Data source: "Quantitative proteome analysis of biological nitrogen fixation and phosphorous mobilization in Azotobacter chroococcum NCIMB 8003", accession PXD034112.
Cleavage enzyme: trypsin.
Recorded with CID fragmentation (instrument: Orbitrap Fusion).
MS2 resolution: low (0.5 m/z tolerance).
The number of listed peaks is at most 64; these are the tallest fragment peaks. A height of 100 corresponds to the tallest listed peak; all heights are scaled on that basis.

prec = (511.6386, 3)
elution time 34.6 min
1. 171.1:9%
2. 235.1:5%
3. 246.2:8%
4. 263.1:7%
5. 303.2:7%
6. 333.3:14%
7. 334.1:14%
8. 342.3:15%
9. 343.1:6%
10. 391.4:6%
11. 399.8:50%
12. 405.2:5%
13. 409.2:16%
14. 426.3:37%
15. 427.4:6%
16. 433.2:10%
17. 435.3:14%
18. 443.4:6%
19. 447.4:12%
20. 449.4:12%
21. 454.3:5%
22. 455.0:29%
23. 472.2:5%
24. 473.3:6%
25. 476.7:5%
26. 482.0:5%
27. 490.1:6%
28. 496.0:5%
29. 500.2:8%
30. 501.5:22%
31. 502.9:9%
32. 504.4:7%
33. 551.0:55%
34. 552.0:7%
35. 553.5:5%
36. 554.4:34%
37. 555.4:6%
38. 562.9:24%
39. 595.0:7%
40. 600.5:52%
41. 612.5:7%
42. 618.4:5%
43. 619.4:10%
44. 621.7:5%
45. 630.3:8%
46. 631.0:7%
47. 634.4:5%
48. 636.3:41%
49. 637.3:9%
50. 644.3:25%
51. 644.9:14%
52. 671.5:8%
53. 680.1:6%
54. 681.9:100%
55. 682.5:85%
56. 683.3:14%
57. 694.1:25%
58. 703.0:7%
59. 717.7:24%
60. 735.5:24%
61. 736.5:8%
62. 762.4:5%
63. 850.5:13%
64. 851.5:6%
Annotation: y2 246.2; y3 409.2; y5 636.3; y6 735.5; y7 850.5; b4 426.3; b6++ 342.3; b7++ 399.8; b8++ 449.4; b10++ 562.9; b11++ 644.3; b12++ 694.1; y5-H2O 618.4; y5-NH3 619.4; b6-H2O++ 333.3; b5 or y9++ 554.4; b4 M+1 427.4; y5 M+1 637.3; y6 M+1 736.5; y7 M+1 851.5
Possible sequences:
- GRVLKEDVQVYVK, 99%
Mods: none; Precursor error: +14.2 ppm; Intensity explained: 37%; Cleavages seen: 7 of 12; Precursor neutral mass: 1531.894 Da; Order not shown by the fragments: G1-L4, K5-E6, Q9-V10